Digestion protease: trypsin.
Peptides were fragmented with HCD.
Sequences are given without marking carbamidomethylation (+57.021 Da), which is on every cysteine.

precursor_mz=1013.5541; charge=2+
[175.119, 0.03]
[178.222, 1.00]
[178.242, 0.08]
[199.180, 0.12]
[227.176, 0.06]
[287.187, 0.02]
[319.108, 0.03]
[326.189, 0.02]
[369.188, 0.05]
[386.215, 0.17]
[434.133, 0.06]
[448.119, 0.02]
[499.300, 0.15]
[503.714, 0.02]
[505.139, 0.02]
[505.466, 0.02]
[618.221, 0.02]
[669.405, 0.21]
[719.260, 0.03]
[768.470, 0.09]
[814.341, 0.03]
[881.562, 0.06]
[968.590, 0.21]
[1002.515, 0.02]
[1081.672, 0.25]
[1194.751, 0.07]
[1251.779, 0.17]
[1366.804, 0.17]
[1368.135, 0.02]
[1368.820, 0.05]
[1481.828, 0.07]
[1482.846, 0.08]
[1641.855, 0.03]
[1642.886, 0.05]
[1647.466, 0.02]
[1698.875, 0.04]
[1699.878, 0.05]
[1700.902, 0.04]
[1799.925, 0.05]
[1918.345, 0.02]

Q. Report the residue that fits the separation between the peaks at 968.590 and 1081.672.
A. The two peaks differ by 113.082; this matches leucine or isoleucine (L/I), residue mass 113.084.

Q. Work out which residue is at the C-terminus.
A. That is arginine (R).

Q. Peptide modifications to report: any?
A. Yes, the peptide has deamidation on N7.

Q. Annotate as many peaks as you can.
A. y1 +R = 175.119, y3 +PN = 386.215, y4 +L = 499.300, y6 +GI = 669.405, y7 +V = 768.470, y8 +L = 881.562, y9 +S = 968.590, y10 +I = 1081.672, y11 +I = 1194.751, y12 +G = 1251.779, y13 +N[Deamidated] = 1366.804, y14 +D = 1481.828, y15 +C = 1641.855, y16 +G = 1698.875, y17 +T = 1799.925, b2 +LI = 227.176, y3-NH3 = 369.188, b8-H2O = 814.341, a2 = 199.180, int. TGC = 319.108, int. TGCD = 434.133, y16 isotope = 1699.878

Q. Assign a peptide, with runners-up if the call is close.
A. LITGCDN[Deamidated]GIISLVGILPNR
Estimated confidence: almost certain, 99%

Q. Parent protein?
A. WD repeat-containing protein 55 (WDR55, O80775), residues 235 to 253; the same sequence is also encoded elsewhere (other genes: 1).